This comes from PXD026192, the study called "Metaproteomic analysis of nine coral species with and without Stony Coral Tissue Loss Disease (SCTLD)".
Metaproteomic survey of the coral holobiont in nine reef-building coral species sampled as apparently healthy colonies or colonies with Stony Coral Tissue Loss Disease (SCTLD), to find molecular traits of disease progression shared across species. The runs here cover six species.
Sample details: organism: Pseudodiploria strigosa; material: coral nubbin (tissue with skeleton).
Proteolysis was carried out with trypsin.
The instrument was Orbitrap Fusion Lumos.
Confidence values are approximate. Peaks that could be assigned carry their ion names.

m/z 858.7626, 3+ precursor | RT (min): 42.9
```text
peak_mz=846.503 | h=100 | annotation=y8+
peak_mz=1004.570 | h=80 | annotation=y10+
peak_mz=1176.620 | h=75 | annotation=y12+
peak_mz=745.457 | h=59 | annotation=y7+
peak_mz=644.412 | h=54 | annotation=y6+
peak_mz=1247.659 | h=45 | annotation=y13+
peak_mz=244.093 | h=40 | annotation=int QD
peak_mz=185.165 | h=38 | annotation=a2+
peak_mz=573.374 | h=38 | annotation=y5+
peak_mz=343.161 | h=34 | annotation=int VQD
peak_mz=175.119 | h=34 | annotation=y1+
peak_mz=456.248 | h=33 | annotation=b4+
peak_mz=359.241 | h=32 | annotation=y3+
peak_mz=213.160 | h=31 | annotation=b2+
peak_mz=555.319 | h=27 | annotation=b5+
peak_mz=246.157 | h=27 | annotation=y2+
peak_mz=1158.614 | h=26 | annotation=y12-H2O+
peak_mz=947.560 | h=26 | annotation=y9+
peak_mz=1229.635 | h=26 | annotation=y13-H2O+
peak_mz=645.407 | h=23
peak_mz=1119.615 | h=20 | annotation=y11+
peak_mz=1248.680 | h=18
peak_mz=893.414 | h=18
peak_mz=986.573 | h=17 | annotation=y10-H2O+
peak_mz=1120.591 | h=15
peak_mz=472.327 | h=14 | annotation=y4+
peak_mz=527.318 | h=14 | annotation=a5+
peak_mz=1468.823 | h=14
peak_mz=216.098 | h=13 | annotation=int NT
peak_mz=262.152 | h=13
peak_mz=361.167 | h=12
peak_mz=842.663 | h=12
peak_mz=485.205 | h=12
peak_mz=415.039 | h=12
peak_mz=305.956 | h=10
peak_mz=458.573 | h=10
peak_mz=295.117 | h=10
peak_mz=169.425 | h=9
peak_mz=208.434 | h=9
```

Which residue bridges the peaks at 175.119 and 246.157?
The difference is 71.038, which corresponds to alanine (A), residue mass 71.037.

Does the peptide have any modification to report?
No, nothing to report.

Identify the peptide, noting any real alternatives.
{"LVQDVANNTNEEAGDGTTTATILAR": "99%"}